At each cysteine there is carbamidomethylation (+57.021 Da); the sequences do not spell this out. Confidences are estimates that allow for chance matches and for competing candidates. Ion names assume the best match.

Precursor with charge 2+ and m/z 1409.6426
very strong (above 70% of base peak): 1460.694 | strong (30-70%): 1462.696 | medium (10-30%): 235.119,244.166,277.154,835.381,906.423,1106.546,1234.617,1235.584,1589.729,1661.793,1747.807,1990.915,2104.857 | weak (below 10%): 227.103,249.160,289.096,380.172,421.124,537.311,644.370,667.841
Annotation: 835.381 = y6+ | 906.423 = y7+ +A | 1106.546 = y9+ +SL | 1234.617 = y10+ +Q | 1460.694 = y12+ +PE | 1589.729 = y13+ +E | 1747.807 = y15+ +SA | 1990.915 = y17+ +EN | 277.154 = b2+ +YL | 537.311 = b4+ +LF | 249.160 = a2+ | 227.103 = EP internal | 289.096 = CQ internal | 421.124 = CME internal
Rank 1: YLLFCMENSAEPEQSLACQCLVR - highly likely
PTMs: only the fixed ones; Bond coverage: 10 of 22; Measured neutral mass: 2817.271 Da; Stretches of unproven order: Y1-L2, L3-F4, C5-M6, E7-N8, S9-A10, P12-E13, S15-L16, C18-R23

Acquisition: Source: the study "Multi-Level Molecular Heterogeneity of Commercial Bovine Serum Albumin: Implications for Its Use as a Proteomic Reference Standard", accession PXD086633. organism=Bos taurus. The sample: material: commercial serum albumin preparation; commercial source: Merck-Sigma; extract: reduced, carbamidomethylated, trypsin digest. The protease used was trypsin. Peptides were fragmented with HCD and the spectra were recorded on Q Exactive.